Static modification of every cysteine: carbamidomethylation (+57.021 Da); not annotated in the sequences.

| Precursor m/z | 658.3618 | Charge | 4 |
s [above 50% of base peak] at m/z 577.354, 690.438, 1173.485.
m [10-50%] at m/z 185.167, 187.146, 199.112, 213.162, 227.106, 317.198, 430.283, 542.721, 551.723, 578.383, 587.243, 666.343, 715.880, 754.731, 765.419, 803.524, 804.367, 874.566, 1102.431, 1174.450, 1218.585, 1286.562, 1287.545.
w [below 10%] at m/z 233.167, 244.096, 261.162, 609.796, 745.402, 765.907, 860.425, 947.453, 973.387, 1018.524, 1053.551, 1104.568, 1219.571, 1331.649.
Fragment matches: 185.17: a2+, 213.16: b2+, 609.80: y9++, 666.34: y10++, 715.88: y11++, 745.40: y5+, 765.42: y12++, 860.43: y6+, 1104.57: y18++, 1218.59: y9+, 1331.65: y10+
Top candidate: VLLPEYGGTK(carb)VVLDDKDYFLFR [30%]
Observed mass: 2629.418 Da

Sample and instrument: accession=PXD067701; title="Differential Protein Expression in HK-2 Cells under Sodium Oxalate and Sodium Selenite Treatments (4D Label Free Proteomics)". Origin (species): Homo sapiens. The sample: strain: HK-2; material: cells. The proteins underwent trypsin digestion. Spectra were acquired by HCD fragmentation; the instrument was Q Exactive.